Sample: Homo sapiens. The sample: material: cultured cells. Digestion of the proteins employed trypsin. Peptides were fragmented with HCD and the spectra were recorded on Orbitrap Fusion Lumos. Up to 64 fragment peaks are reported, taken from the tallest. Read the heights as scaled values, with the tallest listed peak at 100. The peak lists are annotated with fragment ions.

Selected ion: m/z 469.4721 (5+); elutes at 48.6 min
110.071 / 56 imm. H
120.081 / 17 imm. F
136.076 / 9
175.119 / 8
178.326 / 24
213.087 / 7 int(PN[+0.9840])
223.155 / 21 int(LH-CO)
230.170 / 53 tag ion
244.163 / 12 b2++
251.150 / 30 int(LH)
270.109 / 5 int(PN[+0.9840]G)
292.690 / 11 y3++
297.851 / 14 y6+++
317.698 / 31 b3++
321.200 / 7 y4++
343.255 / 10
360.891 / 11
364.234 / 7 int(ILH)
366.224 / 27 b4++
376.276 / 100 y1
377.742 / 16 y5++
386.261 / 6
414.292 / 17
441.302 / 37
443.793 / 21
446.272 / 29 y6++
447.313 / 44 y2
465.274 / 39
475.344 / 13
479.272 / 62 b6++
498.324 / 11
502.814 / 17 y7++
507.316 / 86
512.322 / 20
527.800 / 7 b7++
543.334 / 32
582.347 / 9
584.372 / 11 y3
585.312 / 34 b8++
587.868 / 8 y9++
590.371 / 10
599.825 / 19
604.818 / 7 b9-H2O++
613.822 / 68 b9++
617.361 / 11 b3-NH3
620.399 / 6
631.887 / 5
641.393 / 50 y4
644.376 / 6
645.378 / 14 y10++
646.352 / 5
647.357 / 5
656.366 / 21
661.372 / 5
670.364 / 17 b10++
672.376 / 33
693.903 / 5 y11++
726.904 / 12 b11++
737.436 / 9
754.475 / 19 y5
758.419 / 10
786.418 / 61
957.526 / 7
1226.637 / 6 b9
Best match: [+229.1629]-TRFPPEPN[+0.9840]GILHIGHAK[+229.1629] (0.99)
Calculated mass: 2342.3265 Da | Backbone bonds with an ion: 14 of 16 | Organism: Homo sapiens | Observed mass: 2342.324 Da